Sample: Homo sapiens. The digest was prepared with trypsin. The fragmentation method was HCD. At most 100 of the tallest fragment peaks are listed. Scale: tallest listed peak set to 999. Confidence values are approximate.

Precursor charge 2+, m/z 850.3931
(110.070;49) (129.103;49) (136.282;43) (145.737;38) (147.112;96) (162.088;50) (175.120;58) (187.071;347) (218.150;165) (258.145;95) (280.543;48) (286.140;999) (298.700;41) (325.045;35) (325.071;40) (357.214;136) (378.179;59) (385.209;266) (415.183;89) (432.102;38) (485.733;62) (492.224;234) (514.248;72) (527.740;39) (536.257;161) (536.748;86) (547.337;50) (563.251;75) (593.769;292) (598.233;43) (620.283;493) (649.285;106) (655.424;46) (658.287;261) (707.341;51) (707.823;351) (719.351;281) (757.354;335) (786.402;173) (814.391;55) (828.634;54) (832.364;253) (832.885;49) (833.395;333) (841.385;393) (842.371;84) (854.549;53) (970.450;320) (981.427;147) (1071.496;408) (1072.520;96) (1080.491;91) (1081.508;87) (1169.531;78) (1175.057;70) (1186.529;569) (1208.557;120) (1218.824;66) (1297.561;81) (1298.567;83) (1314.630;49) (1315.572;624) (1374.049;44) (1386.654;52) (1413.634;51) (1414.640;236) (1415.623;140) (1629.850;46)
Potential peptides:
1. GEVVEN[Deamidated]THNVGAGGC[Carbamidomethyl]AK (99%)
Elemental formula: C68H110N22O27S
Error: +5.0 ppm
Matched intensity: 78%
Bonds covered: 13 of 16
Protein: Gastrokine-2 (GKN2, Q86XP6)
Location: 151-167
Residues whose order the peaks leave open: G1-E2, G11-A12
Marked peaks: immonium H at 110.070, y1-H2O at 129.103, y1 at 147.112, b2 at 187.071, y2 at 218.150, a3 at 258.145, b3 at 286.140, a4 at 357.214, y3 at 378.179, b4 at 385.209, y10++ at 485.733, y5 at 492.224, b5 at 514.248, y11-NH3++ at 527.740, y11++ at 536.257, y12++ at 593.769, y7 at 620.283, y13-H2O++ at 649.285, y13++ at 658.287, y14++ at 707.823, y8 at 719.351, y15++ at 757.354, y9 at 833.395, precursor-H2O++ at 841.385, y10 at 970.450, b9 at 981.427, y11 at 1071.496, b10 at 1080.491, y12 at 1186.529, b12 at 1208.557, y13-H2O at 1297.561, y13-H2O M+1 at 1298.567, y13 at 1315.572, y14 at 1414.640